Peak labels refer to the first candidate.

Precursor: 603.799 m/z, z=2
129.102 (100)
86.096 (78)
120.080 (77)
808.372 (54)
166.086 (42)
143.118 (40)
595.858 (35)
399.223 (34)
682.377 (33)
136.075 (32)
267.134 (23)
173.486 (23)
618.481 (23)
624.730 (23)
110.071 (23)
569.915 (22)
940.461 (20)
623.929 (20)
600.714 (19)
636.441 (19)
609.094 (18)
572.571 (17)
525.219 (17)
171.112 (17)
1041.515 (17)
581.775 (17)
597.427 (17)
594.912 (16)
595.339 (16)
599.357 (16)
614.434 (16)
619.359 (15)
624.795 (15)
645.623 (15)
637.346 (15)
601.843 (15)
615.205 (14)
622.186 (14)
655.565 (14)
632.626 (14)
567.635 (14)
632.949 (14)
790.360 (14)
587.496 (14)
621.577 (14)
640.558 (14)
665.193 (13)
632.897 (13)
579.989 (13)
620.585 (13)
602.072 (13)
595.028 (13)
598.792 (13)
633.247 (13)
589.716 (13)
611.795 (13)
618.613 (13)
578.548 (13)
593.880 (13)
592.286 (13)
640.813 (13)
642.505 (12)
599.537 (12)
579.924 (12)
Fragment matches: 166.086 (y1), 267.134 (y2), 525.219 (y4), 808.372 (y7), 171.112 (b2), 399.223 (b4), 682.377 (b7), 940.461 (b9), 1041.515 (b10), 790.360 (y7-H2O), 143.118 (a2), 86.096 (immonium L/I), 120.080 (immonium F)
Peptide call: GLLDPSVEETF (prob. 99%)
PTMs: none | Formula: C54H83N11O20 | Matched intensity: 34% | Cleavages seen: 5 of 10 | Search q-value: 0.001 | From protein: CREB-regulated transcription coactivator 3 (CRTC3, Q6UUV7) | Organism: Homo sapiens | Observed mass: 1205.583 Da | Order taken from the database: G1-L2, L3-D4, P5-V7

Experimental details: In terms of species, the sample is from Homo sapiens. Recorded for this sample: run type: fraction series; strain: SK-N-MC expressing HLA-A*02:01; material: cells; health: Ewing sarcoma; treatment: interferon gamma; dose: 100 IU/mL; time: 24 h; extract: HLA class I peptides (bb7.2 immunoprecipitation); fraction: 6. No digest: the peptides were measured without adding a protease. MS instrument: Orbitrap Fusion | fragmentation: HCD.